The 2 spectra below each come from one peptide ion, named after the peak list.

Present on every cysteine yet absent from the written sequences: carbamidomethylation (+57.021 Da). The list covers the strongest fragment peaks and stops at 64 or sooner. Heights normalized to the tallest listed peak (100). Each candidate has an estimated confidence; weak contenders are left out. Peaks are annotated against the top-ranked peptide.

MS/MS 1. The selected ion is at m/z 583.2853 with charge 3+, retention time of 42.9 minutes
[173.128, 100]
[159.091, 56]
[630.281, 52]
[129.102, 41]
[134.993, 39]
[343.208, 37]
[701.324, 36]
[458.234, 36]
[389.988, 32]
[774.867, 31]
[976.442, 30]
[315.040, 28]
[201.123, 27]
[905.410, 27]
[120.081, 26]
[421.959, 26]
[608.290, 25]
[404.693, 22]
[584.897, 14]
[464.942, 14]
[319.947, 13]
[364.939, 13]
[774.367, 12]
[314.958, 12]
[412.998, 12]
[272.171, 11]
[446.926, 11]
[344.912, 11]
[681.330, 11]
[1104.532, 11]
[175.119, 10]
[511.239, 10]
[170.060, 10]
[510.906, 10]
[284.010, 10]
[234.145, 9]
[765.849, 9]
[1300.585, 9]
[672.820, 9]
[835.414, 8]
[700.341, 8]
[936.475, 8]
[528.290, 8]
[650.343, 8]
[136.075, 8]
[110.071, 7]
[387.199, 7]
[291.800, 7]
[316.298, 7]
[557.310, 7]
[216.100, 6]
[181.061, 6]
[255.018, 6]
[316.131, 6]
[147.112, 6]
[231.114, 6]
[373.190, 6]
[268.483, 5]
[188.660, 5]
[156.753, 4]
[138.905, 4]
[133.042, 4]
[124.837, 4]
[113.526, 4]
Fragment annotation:
175.119 → y1
272.171 → y2
343.208 → y3
458.234 → y4
630.281 → y6
701.324 → y7
905.410 → y9
976.442 → y10
1104.532 → y11
120.081 → Imm-F
Sequence: DNGSGLVKAGFAGDDAPR picked at isotope +1 - fairly confident, 85%

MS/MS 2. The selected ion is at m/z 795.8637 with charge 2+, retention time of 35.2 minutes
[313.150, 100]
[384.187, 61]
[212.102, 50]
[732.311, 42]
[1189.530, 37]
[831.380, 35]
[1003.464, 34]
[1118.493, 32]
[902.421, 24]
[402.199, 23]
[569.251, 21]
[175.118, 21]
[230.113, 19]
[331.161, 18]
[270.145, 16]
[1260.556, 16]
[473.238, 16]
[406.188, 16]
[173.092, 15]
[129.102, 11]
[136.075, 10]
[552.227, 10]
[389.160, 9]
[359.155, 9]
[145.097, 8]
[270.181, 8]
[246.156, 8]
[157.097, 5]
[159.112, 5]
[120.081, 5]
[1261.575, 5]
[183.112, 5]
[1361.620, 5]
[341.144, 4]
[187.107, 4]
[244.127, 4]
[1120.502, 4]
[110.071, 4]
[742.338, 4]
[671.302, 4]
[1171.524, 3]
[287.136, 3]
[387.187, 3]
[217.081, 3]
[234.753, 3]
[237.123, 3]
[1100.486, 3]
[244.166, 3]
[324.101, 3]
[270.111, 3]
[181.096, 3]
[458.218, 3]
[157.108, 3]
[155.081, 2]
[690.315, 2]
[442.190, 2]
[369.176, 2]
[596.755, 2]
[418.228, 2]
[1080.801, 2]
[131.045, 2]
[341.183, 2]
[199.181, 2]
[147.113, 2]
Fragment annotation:
175.118 → y1
246.156 → y2
406.188 → y3
569.251 → y4
732.311 → y5
831.380 → y6
902.421 → y7
1003.464 → y8
1118.493 → y9
1189.530 → y10
1260.556 → y11
1361.620 → y12
131.045 → b1
230.113 → b2
331.161 → b3
402.199 → b4
473.238 → b5
157.108 → y1-H2O
389.160 → y3-NH3
552.227 → y4-NH3
1100.486 → y9-H2O
1171.524 → y10-H2O
212.102 → b2-H2O
313.150 → b3-H2O
384.187 → b4-H2O
671.302 → b7-H2O
742.338 → b8-H2O
145.097 → TA-CO internal
155.081 → TA-H2O internal
173.092 → TA internal
217.081 → DT internal
244.127 → TAA internal
324.101 → YC internal
359.155 → TAAD internal
387.187 → DTAV internal
136.075 → Imm-Y
Sequence: (carb)-SVTAADTAVYYCAR - confident, 99%

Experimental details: The sample analysed here came from Homo sapiens. The data were collected using HCD fragmentation.